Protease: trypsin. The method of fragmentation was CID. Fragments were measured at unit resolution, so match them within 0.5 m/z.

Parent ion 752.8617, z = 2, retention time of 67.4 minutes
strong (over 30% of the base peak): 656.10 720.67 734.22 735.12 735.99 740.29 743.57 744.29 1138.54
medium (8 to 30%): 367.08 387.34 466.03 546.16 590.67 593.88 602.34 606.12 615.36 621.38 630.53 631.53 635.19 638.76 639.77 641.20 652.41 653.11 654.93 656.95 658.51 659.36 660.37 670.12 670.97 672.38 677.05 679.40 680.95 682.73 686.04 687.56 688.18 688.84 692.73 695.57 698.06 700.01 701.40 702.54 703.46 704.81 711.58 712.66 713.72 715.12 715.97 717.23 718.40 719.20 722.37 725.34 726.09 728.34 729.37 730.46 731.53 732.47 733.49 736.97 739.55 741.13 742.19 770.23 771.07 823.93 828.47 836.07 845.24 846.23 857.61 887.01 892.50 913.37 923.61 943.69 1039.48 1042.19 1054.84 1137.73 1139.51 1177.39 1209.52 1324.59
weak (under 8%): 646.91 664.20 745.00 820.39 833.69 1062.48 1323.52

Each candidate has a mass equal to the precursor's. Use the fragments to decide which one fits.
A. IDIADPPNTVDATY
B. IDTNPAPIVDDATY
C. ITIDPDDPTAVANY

Answer: C
b and y ions matched: 3 for A, 1 for B and 12 for C.

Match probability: 99%
Assigned peaks:
  367.08 y3+
  466.03 y4+
  735.12 y7+
  735.99 y7+ M+1
  743.57 precursor-H2O++
  770.23 b7+
  771.07 b7+ M+1
  1039.48 b10+
  1062.48 y10+
  1138.54 b11+
  1139.51 b11+ M+1
  1177.39 y11+
  1209.52 b12+
  1323.52 b13+